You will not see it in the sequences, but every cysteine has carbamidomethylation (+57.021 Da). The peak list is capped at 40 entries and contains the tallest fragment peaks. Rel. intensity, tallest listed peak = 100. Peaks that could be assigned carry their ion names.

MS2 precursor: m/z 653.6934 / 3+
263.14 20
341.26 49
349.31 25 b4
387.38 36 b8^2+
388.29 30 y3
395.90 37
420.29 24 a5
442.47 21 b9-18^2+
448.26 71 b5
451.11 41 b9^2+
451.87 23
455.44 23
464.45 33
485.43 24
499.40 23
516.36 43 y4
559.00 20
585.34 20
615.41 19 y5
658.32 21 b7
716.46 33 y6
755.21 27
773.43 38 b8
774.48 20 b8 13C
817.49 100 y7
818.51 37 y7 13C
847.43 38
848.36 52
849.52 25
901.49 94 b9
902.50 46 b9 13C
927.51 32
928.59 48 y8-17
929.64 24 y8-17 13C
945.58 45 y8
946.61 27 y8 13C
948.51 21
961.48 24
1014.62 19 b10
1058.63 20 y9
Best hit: GPGHVPLDQIQTTVQLQK
Chance of being right: 0.99
Modified residues: none
Calculated mass: 1958.0585 Da
Precursor mass error: -0.1 ppm
Backbone bonds with an ion: 11 of 17
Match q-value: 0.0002
Precursor neutral mass: 1958.058 Da

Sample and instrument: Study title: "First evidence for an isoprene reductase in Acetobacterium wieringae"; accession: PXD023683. The sample: organism: enrichment culture (Acetobacterium wieringae and Comamonas sp.); material: cells; medium: H2/bicarbonate minimal medium; treatment: isoprene; time: 10 days. Proteolytic enzyme: trypsin. How were the spectra acquired? On Orbitrap Fusion Lumos, using HCD. The fragment scans are low resolution (about ±0.5 m/z).